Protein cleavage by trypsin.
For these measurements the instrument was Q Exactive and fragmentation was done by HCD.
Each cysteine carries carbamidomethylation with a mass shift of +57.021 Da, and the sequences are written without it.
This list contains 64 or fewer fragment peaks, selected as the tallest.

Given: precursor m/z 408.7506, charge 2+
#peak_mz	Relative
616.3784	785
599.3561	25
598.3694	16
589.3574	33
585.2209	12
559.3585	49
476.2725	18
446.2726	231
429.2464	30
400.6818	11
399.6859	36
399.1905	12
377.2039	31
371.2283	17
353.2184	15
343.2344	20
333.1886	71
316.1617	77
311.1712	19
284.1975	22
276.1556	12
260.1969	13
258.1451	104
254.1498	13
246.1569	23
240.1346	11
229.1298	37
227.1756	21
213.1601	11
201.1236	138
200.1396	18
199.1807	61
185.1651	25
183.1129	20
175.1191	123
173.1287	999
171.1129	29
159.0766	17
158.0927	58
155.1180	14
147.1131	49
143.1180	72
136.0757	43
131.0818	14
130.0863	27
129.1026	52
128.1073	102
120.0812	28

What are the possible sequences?
SIGIISAR
Certainty: very strong, 99%

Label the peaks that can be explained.
173.1287	a2
616.3784	y6
446.2726	y4
201.1236	b2
175.1191	y1
258.1451	b3
316.1617	y3-17
143.1180	internal IG-28
333.1886	y3
199.1807	internal II-28
158.0927	y1-17
559.3585	y5
229.1298	y2-17
429.2464	y4-17
171.1129	internal IG
599.3561	y6-17
246.1569	y2
284.1975	internal IGI
227.1756	internal II
183.1129	b2-18
343.2344	a4
159.0766	internal SA
371.2283	b4
598.3694	y6-18
353.2184	b4-18
131.0818	internal SA-28
240.1346	b3-18

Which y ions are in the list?
y1, y2, y3, y4, y5 and y6.